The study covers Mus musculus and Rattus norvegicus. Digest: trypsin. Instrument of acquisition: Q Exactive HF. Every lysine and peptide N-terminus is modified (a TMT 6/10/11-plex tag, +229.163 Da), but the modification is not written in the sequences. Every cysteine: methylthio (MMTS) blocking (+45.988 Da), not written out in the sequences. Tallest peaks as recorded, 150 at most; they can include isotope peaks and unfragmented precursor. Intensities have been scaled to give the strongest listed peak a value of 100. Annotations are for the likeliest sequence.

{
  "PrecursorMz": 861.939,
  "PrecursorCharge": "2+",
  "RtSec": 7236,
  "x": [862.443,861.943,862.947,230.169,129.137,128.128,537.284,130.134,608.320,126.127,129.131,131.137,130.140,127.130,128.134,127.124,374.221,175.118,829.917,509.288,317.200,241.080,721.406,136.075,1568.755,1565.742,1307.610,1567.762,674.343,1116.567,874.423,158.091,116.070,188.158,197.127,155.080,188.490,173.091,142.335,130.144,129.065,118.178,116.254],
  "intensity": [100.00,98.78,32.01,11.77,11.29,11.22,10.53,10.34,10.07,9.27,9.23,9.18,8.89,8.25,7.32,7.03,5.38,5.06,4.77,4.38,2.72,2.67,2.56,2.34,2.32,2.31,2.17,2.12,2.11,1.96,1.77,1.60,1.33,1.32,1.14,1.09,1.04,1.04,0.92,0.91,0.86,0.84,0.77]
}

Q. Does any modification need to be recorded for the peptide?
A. Negative.

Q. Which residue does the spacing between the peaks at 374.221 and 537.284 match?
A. Observed difference: 163.063. Matching residue: tyrosine (Y). Residue mass: 163.063.

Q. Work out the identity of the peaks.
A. y1 = 175.118, y5 = 674.343, y7 = 874.423, b1 = 317.200, b2 = 374.221, b3 = 537.284, b4 = 608.320, b5 = 721.406, y1-NH3 = 158.091, a3 = 509.288, precursor^2+ = 861.943, imm Y = 136.075, whole tag = 230.169, tag reporter = 126.127, tag reporter = 127.124, tag reporter = 127.130, tag reporter = 128.128, tag reporter = 128.134, tag reporter = 129.131, tag reporter = 129.137, tag reporter = 130.134, tag reporter = 130.140, tag reporter = 130.144, tag reporter = 131.137, precursor^2+ 13C = 862.443, precursor^2+ 13C2 = 862.947

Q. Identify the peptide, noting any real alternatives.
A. SGYAIQAEEEQLR
Match confidence: firm, 99%